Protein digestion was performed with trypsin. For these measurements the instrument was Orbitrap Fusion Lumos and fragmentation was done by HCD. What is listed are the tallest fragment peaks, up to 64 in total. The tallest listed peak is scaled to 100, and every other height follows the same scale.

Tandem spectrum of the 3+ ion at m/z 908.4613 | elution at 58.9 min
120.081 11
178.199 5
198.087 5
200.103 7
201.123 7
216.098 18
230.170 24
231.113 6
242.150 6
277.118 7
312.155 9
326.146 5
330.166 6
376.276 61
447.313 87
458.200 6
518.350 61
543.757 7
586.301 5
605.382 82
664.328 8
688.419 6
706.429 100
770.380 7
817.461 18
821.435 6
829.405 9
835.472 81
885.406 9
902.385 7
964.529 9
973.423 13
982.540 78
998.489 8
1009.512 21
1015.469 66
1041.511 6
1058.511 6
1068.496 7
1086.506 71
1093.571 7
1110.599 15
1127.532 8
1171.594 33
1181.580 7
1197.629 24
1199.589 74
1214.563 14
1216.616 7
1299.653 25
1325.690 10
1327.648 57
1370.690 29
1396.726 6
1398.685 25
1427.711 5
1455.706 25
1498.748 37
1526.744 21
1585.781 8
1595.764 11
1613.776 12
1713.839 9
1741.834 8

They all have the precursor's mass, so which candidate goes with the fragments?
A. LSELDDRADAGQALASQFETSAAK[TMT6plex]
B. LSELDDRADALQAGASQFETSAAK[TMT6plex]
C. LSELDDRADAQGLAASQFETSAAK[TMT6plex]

Best fit: B
Tally of matched b and y ions: 19 for A, 25 for B and 20 for C.

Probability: 0.99
Peak annotations:
* 120.081 = imm. F
* 198.087 = SQ-H2O internal
* 200.103 = QA internal
* 201.123 = b2
* 216.098 = SQ internal
* 230.170 = cleaved tag
* 242.150 = LQ internal
* 277.118 = FE internal
* 312.155 = b3-H2O
* 330.166 = b3
* 376.276 = y1
* 447.313 = y2
* 458.200 = DDRA internal
* 518.350 = y3
* 543.757 = b10^2+
* 605.382 = y4
* 664.328 = b12^2+
* 688.419 = y5-H2O
* 706.429 = y5
* 817.461 = y6-H2O
* 829.405 = b7
* 835.472 = y6
* 964.529 = y7-H2O
* 982.540 = y7
* 1015.469 = b9
* 1058.511 = a10
* 1068.496 = b10-H2O
* 1086.506 = b10
* 1093.571 = y8-NH3
* 1110.599 = y8
* 1171.594 = a11
* 1181.580 = b11-H2O
* 1197.629 = y9
* 1199.589 = b11
* 1299.653 = a12
* 1325.690 = y11
* 1327.648 = b12
* 1370.690 = a13
* 1396.726 = y12
* 1398.685 = b13
* 1427.711 = a14
* 1455.706 = b14
* 1498.748 = a15
* 1526.744 = b15
* 1585.781 = a16
* 1595.764 = b16-H2O
* 1613.776 = b16
* 1713.839 = a17
* 1741.834 = b17